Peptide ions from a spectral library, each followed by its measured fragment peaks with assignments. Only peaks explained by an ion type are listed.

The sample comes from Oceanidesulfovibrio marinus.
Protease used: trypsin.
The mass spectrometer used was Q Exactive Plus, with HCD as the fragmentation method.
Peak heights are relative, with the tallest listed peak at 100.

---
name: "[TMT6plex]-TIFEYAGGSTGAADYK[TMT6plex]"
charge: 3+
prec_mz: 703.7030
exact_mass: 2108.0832
moz: [120.081, 136.076, 141.066, 143.082, 159.076, 186.087, 230.113, 230.170, 292.129, 315.128, 331.218, 376.275, 444.300, 468.754, 477.759, 539.338, 591.369, 654.365, 720.412, 725.403, 796.439, 853.461, 883.476, 936.504, 954.513, 1011.535, 1068.554, 1137.568, 1155.582]
ab: [7, 74, 4, 6, 10, 12, 7, 62, 5, 4, 5, 72, 12, 7, 29, 100, 16, 76, 73, 68, 17, 39, 49, 5, 42, 15, 26, 6, 11]
ion: ["immonium F", "immonium Y", "int. TG-18", "int. AA", "int. TG", "int. AGG", "int. TGA", "whole tag", "int. YAG", "int. GAAD", "b1", "y1", "b2", "y7-18^2", "y7^2", "y2", "b3", "y3", "b4", "y4", "y5", "y6", "b5", "b6-18", "b6", "b7", "b8", "b9-18", "b9"]
P(correct): 99%

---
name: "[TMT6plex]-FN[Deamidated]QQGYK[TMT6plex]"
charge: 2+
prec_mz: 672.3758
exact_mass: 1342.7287
moz: [101.072, 120.081, 136.076, 230.171, 349.244, 376.276, 377.239, 492.266, 539.340, 596.362, 620.326, 663.368, 663.864, 707.394, 720.391, 724.419, 748.385, 805.405, 835.451, 852.479, 940.475, 950.459, 967.506, 968.473]
ab: [2, 3, 4, 100, 21, 18, 72, 36, 5, 13, 7, 7, 16, 2, 3, 6, 7, 3, 6, 14, 3, 9, 8, 5]
ion: ["immonium Q", "immonium F", "immonium Y", "whole tag", "a1", "y1", "b1", "b2", "y2", "y3", "b3", "prec-18^2", "prec-17^2", "y4-17", "a4", "y4", "b4", "b5", "y5-17", "y5", "a6", "b6-18", "y6", "b6"]
P(correct): 99%

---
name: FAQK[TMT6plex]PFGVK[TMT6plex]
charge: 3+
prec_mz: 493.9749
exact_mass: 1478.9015
moz: [101.071, 120.081, 191.118, 200.103, 217.133, 219.113, 230.170, 245.129, 302.149, 347.171, 352.718, 376.275, 388.747, 401.217, 401.244, 455.317, 458.328, 475.344, 486.324, 532.365, 557.361, 567.376, 622.894, 631.405, 666.923, 676.435, 679.434, 704.430, 776.487]
ab: [23, 96, 44, 4, 23, 26, 100, 10, 6, 8, 10, 38, 15, 2, 2, 1, 3, 10, 33, 45, 15, 20, 3, 6, 2, 7, 18, 9, 66]
ion: ["immonium Q", "immonium F", "a2", "int. AQ", "int. PF-28", "b2", "whole tag", "int. PF", "int. PFG", "b3", "b4^2", "y1", "y5^2", "int. PFGV", "b5^2", "int. K[TMT6plex]P", "int. QK[TMT6plex]-28", "y2", "int. QK[TMT6plex]", "y3", "int. AQK[TMT6plex]", "y6^2", "y7-17^2", "y7^2", "y8^2", "a4", "y4", "b4", "y5"]
P(correct): 99%

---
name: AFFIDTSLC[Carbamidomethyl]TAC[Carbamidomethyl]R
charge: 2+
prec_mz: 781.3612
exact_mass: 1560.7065
moz: [112.087, 120.081, 133.043, 158.092, 175.119, 191.118, 201.123, 217.082, 219.113, 229.119, 233.165, 261.159, 267.149, 295.144, 318.123, 330.166, 335.149, 366.181, 376.186, 389.159, 406.186, 507.234, 650.243, 667.265, 867.381, 968.428, 1065.447, 1083.455, 1196.539, 1343.606]
ab: [2, 100, 2, 2, 16, 48, 2, 4, 72, 3, 31, 8, 4, 5, 3, 1, 6, 35, 10, 2, 7, 8, 2, 21, 19, 25, 6, 46, 16, 7]
ion: ["immonium R-17", "immonium F", "immonium C(cam)", "y1-17", "y1", "a2", "int. SL", "int. DT", "b2", "int. ID", "int. FI-28", "int. FI", "int. FF-28", "int. FF", "y2-17", "int. IDT", "y2", "b3", "int. FID", "y3-17", "y3", "y4", "y5-17", "y5", "y7", "y8", "y9-18", "y9", "y10", "y11"]
P(correct): 99%